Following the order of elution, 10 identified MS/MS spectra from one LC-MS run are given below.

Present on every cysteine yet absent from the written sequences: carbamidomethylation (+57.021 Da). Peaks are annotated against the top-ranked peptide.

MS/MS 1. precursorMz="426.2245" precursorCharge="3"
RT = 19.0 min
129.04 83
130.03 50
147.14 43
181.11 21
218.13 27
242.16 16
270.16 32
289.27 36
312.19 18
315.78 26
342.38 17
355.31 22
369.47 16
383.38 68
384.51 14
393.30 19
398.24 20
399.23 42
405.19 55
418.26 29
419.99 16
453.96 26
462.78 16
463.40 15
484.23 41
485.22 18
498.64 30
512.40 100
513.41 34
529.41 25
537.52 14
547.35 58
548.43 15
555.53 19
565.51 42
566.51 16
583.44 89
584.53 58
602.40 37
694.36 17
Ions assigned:
y1+ 147.14
y2+ 218.13
y3+ 289.27
y4+ 418.26
y5+ 547.35
y6+ 694.36
b2+ 270.16
b4+ 512.40
b5+ 583.44
a3+ 355.31
b3+ or y7++ 383.38
b4+ iso1 513.41
y5+ iso1 548.43
Assignment: RILEAM(+15.99)EEAAK
Match confidence: firm, 99%
Other contenders: none found
Mods: oxidation on M6 | Backbone bonds with an ion: 8 of 10 | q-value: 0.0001 | Source protein: CoA ester lyase (mclA, P71503) | Observed mass: 1275.652 Da | Residues the ladder does not order: R1-I2, L3-E4

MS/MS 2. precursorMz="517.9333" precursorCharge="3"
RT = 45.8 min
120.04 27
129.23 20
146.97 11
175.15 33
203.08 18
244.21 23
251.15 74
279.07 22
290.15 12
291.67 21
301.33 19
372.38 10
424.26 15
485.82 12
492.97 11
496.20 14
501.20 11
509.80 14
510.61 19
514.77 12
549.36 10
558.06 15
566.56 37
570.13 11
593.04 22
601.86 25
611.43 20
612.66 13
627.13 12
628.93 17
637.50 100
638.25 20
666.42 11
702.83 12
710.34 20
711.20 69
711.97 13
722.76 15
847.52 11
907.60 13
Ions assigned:
y1+ 175.15
y4+ 496.20
y5+ 611.43
y6+ 710.34
y7+ 847.52
y7++ 424.26
y9++ 509.80
y10++ 566.56
y11++ 601.86
y12++ 637.50
y13++ 711.20
b2+ 279.07
a2+ 251.15
imm. F 120.04
Assignment: MFAALGNHVDALHR
Match confidence: firm, 99%
Other contenders: none found
Mods: none | Backbone bonds with an ion: 10 of 13 | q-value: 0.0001 | Observed mass: 1550.778 Da | Residues the ladder does not order: G6-N7, A11-H13

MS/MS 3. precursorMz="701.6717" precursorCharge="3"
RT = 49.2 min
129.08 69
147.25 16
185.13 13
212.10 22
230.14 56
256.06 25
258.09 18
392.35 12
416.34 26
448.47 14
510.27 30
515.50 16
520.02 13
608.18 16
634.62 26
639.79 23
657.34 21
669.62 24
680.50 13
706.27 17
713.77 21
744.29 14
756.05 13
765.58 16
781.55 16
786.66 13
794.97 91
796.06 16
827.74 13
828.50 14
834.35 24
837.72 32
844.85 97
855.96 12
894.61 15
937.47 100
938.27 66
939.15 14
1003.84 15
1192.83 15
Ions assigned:
y4+ 448.47
y6+ 634.62
y8+ 834.35
y10++ 510.27
y14++ 713.77
y15++ 794.97
y16++ 844.85
y17++ 937.47
b2+ 230.14
b3+ 416.34
b4+ 515.50
b6+ 765.58
b15++ 828.50
b7-H2O+ 894.61
Assignment: TKWVYSFGDGKAEGEAAMR
Match confidence: firm, 99%
Other contenders: none found
Mods: none | Backbone bonds with an ion: 9 of 18 | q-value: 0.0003 | Observed mass: 2101.993 Da | Residues the ladder does not order: T1-K2, F7-D9, G10-K11, A12-E13, G14-E15, A16-R19

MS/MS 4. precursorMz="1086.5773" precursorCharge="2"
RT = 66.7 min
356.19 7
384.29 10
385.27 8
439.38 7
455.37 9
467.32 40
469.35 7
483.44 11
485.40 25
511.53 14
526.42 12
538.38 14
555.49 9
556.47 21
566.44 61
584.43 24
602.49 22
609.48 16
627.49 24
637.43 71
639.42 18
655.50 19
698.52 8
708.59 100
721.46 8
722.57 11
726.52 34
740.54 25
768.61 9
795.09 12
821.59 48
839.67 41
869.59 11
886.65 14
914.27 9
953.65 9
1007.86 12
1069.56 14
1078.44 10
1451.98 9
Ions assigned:
y5+ 555.49
y9+ 869.59
y15+ 1451.98
y15++ 726.52
y16++ 795.09
y20++ 1007.86
b6+ 584.43
b7+ 721.46
y4-NH3+ 467.32
b5-NH3+ 439.38
b6-H2O+ 566.44
a6+ 556.47
y5-NH3+ or b11++ 538.38
precursor-NH3++ 1078.44
Assignment: SAPLSQHGPSLLDAGADAVPIR
Match confidence: good, 90%
Other contenders: none found
Mods: none | Backbone bonds with an ion: 5 of 21 | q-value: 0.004 | Observed mass: 2171.140 Da | Residues the ladder does not order: S1-A2, P3-Q6, G8-D13, A14-D17, A18-R22

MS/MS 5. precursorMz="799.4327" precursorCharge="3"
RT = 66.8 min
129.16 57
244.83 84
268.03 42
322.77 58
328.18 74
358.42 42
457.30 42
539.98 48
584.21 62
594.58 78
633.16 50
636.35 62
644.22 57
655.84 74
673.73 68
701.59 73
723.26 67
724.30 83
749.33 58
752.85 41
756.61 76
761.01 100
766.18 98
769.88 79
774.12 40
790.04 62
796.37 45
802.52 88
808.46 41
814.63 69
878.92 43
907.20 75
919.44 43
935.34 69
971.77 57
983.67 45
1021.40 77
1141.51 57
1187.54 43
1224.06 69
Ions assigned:
y6+ 701.59
y7+ 814.63
y10++ 594.58
y13++ 766.18
y16++ 907.20
y17++ 971.77
y18++ 1021.40
a3+ or b6++ 328.18
Assignment: VKQVEANPETLPEFLGPPKFR
Match confidence: good, 90%
Other contenders: none found
Mods: none | Backbone bonds with an ion: 7 of 20 | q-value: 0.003 | Observed mass: 2395.276 Da | Residues the ladder does not order: V1-Q3, A6-P8, E9-L11, P12-F14, G16-R21

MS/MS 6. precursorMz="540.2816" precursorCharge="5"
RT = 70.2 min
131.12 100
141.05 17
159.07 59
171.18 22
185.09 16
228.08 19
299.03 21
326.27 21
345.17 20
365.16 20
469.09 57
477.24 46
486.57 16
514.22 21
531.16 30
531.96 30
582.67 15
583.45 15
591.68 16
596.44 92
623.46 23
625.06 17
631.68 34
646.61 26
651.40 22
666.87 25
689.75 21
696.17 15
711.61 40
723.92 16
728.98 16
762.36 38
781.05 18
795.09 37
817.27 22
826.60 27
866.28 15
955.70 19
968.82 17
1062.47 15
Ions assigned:
y7+ 826.60
y9+ 1062.47
y9++ 531.96
y12++ 631.68
y13++ 666.87
y15++ 781.05
y17++ 866.28
y18+++ 623.46
y22+++ 762.36
b19+++ 591.68
b2-H2O+ 141.05
b3-H2O+ 228.08
a2+ 131.12
Assignment: SASAPSLTDHVADIAAGAHVTAAHWLK
Match confidence: good, 90%
Other contenders: none found
Mods: none | Backbone bonds with an ion: 9 of 26 | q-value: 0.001 | Observed mass: 2696.372 Da | Residues the ladder does not order: S1-P5, S6-D9, V11-A12, D13-I14, A16-A18, T21-K27

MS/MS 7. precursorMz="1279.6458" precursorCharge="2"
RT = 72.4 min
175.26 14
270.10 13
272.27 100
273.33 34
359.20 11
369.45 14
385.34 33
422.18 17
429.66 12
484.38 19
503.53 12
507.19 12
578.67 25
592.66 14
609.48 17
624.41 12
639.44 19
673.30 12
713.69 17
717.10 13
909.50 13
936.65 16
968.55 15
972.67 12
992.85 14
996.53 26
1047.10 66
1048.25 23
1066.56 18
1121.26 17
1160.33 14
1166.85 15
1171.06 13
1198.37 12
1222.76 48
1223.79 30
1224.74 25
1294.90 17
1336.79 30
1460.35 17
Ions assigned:
y1+ 175.26
y2+ 272.27
y3+ 385.34
y4+ 484.38
y6+ 713.69
y9+ 996.53
y11+ 1222.76
b12+ 1336.79
b6-H2O+ 673.30
y11+ iso1 1223.79
Assignment: VEEYVAEQM(+15.99)GLAPEPVSTQVIPR
Match confidence: good, 90%
Other contenders: none found
Mods: oxidation on M9 | Backbone bonds with an ion: 7 of 22 | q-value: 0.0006 | Observed mass: 2557.277 Da | Residues the ladder does not order: V1-A12, P13-E14, P15-S17, T18-Q19

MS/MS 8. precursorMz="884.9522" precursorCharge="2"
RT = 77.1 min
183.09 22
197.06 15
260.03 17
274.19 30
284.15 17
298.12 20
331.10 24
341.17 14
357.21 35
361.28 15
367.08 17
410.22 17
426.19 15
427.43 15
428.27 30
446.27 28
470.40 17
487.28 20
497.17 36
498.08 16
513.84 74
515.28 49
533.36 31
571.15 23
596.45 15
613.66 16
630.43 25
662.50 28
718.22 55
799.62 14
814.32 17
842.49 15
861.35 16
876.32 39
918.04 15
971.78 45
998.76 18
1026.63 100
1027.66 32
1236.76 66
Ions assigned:
y8+ 842.49
y10+ 1026.63
y10++ 513.84
y12+ 1236.76
y13++ 662.50
b3+ 274.19
b5+ 446.27
b6+ 533.36
b4-H2O+ 357.21
b5-H2O+ 428.27
b6-H2O+ 515.28
y6+ or b7+ 630.43
precursor-H2O++ 876.32
y10+ iso1 1027.66
Assignment: SDATASPLPSPDDLAALK
Match confidence: firm, 99%
Other contenders: none found
Mods: none | Backbone bonds with an ion: 5 of 17 | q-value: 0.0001 | Observed mass: 1767.890 Da | Residues the ladder does not order: S1-A3, T4-A5, P7-L8, P9-S10, P11-K18

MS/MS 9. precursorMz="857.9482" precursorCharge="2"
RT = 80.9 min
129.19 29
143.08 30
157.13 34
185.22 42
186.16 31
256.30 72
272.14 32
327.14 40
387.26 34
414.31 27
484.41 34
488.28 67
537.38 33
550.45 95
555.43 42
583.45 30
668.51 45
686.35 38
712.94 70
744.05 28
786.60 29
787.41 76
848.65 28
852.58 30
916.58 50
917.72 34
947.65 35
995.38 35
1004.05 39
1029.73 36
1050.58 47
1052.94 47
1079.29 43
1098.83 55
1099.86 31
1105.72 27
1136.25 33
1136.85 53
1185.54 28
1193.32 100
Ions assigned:
y3+ 387.26
y4+ 488.28
y7+ 787.41
y8+ 916.58
y9+ 1029.73
b2+ 185.22
b3+ 256.30
b7+ 686.35
b11+ 1098.83
b6-H2O+ 555.43
b7-H2O+ 668.51
a2+ or y1-H2O+ 157.13
precursor-H2O++ 848.65
y8+ iso1 917.72
b11+ iso1 1099.86
Assignment: ALADTTILEGLETPDR
Match confidence: firm, 99%
Other contenders: none found
Mods: none | Backbone bonds with an ion: 8 of 15 | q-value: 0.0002 | Source protein: 1-deoxy-D-xylulose-5-phosphate synthase (dxs, A0A2N9ATQ0) | Observed mass: 1713.882 Da | Residues the ladder does not order: A1-L2, D4-I7, G10-L11, P14-R16

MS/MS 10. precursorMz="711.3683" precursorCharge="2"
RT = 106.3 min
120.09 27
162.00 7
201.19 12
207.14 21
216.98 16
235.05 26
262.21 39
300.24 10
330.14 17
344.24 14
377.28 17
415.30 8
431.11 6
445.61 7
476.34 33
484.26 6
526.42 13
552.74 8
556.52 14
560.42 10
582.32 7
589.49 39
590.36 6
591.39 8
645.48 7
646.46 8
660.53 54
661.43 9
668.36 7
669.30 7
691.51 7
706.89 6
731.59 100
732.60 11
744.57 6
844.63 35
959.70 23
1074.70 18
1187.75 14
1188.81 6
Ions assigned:
y2+ 262.21
y3+ 377.28
y4+ 476.34
y5+ 589.49
y6+ 660.53
y7+ 731.59
y8+ 844.63
y9+ 959.70
y10+ 1074.70
y11+ 1187.75
b2+ 235.05
b6+ 691.51
b5-H2O+ 560.42
b7-H2O+ 744.57
a2+ 207.14
y5+ iso1 590.36
y6+ iso1 661.43
y7+ iso1 732.60
y11+ iso1 1188.81
Assignment: FSLDDLAALVDSR
Match confidence: firm, 99%
Other contenders: none found
Mods: none | Backbone bonds with an ion: 10 of 12 | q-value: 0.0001 | Source protein: Phosphoribosyl-ATP pyrophosphatase (hisE, A0A2N9ARZ1) | Observed mass: 1420.722 Da | Residues the ladder does not order: F1-S2, S12-R13

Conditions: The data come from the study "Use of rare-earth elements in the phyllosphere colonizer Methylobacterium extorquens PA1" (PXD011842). The analysed material came from Methylorubrum extorquens PA1. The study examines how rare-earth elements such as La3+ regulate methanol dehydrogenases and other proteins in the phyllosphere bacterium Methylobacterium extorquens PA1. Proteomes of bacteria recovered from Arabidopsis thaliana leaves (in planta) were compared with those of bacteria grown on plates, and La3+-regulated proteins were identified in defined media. Sample conditions: strain: PA1; material: bacterial cells. Enzyme: trypsin. Instrument = Orbitrap Fusion; fragmentation = HCD. Fragments were measured at unit resolution, so match them within 0.5 m/z.